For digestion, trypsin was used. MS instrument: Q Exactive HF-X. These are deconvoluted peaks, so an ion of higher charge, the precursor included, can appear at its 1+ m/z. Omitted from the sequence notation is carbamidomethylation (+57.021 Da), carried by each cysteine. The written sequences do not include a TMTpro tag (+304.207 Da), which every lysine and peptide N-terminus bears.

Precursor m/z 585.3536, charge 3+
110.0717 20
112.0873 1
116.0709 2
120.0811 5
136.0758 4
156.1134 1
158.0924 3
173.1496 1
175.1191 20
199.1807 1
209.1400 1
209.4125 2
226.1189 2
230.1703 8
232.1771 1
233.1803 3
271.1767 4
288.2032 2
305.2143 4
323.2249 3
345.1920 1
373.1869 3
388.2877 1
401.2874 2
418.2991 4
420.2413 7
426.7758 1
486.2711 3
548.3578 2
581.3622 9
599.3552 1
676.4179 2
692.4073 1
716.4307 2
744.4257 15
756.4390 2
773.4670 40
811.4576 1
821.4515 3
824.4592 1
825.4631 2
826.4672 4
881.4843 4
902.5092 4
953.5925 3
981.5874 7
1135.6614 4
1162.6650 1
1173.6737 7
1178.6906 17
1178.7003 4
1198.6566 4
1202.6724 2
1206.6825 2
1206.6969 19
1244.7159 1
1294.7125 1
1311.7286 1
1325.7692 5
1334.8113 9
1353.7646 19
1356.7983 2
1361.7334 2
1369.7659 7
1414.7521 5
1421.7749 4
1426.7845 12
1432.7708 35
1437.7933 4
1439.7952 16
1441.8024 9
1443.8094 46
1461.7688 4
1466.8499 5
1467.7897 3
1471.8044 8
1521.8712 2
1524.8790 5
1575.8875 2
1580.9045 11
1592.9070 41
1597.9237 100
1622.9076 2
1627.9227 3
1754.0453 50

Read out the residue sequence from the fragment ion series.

For the precursor at m/z 585.3536 in charge state 3+, the neutral mass is 1753.039 Da.

From a start of water plus a proton (19.018), the y ions read from the C-terminal end:
y1 175.1191: +156.1013 = R
y2 288.2032: +113.0841 = L/I
y3 401.2874: +113.0842 = L/I
y4 548.3578: +147.0704 = F
y 676.4179: +128.0601 = a gap (could be Q, or A + G, in either order)
y 773.4670: +97.0491 = P
y 902.5092: +129.0422 = E
y 1334.8113: +432.3021 = K(+304.21)
Last y -> MH+ (whole peptide): 419.23 = D with the terminal +304.21

From a start of one proton (1.007), the b ions read from the N-terminal end:
b1 420.2413: +419.2340 = D with the terminal +304.21
b3 981.5874: +561.3461 = a gap (could be E + K(+304.21), in either order)
b5 1135.6614: +154.0740 = a gap (could be G + P, in either order)
b6 1206.6969: +71.0355 = A
b7 1353.7646: +147.0677 = F
b8 1466.8499: +113.0853 = L/I
Between the last b ion and the whole peptide (MH+ - H2O): 269.19 = a gap (could be L/I + R, in either order)

The complement of y 676.4179 lies 57.03 from b 1135.6614: G

The spectrum is assigned to DKEPGAFIIR, calculated mass 1753.038 Da. Note that the steps do not separate L from I.

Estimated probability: 99%
Ion assignments:
1754.0453 → p
773.4670 → y7
175.1191 → y1
1206.6969 → b6
1353.7646 → b7
1334.8113 → y9
420.2413 → b1
981.5874 → b3
1325.7692 → a7
120.0811 → F immonium
1466.8499 → b8
902.5092 → y8
1135.6614 → b5
305.2143 → whole tag
271.1767 → y2-NH3
1178.7003 → a6
486.2711 → int PGAFI
158.0924 → y1-NH3
953.5925 → a3
373.1869 → int PGAF
756.4390 → y7-NH3
288.2032 → y2
716.4307 → int KEPG
226.1189 → int PGA
401.2874 → y3
676.4179 → y6
548.3578 → y4
599.3552 → int PGAFII
426.7758 → b2(2+)
112.0873 → R-NH3 immonium